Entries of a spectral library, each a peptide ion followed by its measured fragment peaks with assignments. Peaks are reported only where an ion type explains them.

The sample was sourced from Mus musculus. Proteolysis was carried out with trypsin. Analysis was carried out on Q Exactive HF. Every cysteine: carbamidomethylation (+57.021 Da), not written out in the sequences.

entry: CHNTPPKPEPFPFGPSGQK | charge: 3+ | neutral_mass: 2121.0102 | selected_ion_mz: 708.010
110.0711|24 [immonium H] 129.1021|93 [y1-H2O] 130.0858|11 [y1-NH3] 147.1127|60 [y1] 216.0977|42 [int NT] 217.1328|30 [int PF-CO] 226.1542|25 [int PK] 227.1013|37 [int PE] 245.1269|12 [int PF] 298.0966|88 [b2]
323.2067|64 [int PPK] 409.2129|22 [y8++] 412.1375|23 [b3] 513.1860|54 [b4] 516.2754|13 [y5] 531.2753|12 [y10++] 549.3001|28 [int PPKPE] 573.2963|31 [y6] 702.3345|25 [p-NH3+++] 805.4208|71 [y15++]
817.4197|100 [y8] 855.9435|11 [y16++] 904.4509|13 [y17-NH3++] 912.9613|14 [y17++] 1061.5494|61 [y10] 1287.6218|30 [y12]
$$$$
Match probability: 0.99

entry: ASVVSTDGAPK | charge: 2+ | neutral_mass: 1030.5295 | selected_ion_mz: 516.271
129.1022|37 [y1-H2O] 131.0811|13 [a2] 141.0654|6 [b2-H2O] 147.1125|18 [y1] 159.0762|34 [b2] 226.1543|11 [y2-H2O] 227.1384|6 [y2-NH3] 240.1339|67 [b3-H2O] 244.1649|77 [y2] 258.1443|22 [b3]
372.2222|19 [y4] 588.2970|18 [y6] 675.3298|100 [y7] 774.3969|70 [y8] 873.4606|11 [y9]
$$$$
Match probability: 0.99

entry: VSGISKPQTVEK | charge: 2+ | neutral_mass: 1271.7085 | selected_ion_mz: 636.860
101.0711|12 [immonium Q] 129.1022|65 [y1-H2O] 130.0860|13 [y1-NH3] 147.1125|33 [y1] 159.1122|31 [a2] 187.1073|34 [b2] 216.1337|41 [a3] 226.1185|46 [b3-H2O] 244.1286|38 [b3] 258.1444|30 [y2-H2O]
276.1534|20 [y2] 329.2170|47 [int ISK] 543.8096|27 [y10++] 587.3265|100 [y11++] 701.3827|94 [y6] 829.4734|12 [y7] 898.4936|12 [b9] 916.5080|87 [y8] 1086.6075|24 [y10]
$$$$
Match probability: 0.99

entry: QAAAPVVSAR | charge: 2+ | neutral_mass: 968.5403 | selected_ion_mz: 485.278
101.0713|29 [a1] 172.1080|15 [a2] 175.1190|72 [y1] 182.0928|24 [b2-H2O] 253.1296|18 [b3-H2O] 254.1126|26 [b3-NH3] 258.1448|18 [int VSA] 314.6917|29 [y6++] 324.1669|27 [b4-H2O] 432.2567|21 [y4]
476.2728|43 [p-H2O++] 628.3790|100 [y6] 699.4165|24 [y7] 770.4509|46 [y8]
$$$$
Match probability: 0.99

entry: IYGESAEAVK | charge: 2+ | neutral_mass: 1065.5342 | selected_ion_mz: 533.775
102.0553|6 [immonium E] 129.1022|17 [y1-H2O] 136.0756|100 [immonium Y] 147.1126|15 [y1] 173.0921|12 [int AE-CO] 201.0874|5 [int AE] 246.1817|6 [y2] 249.1595|94 [a2] 277.1545|20 [b2] 317.2177|11 [y3]
604.3295|12 [y6] 790.3927|68 [y8] 953.4560|25 [y9]
$$$$
Match probability: 0.99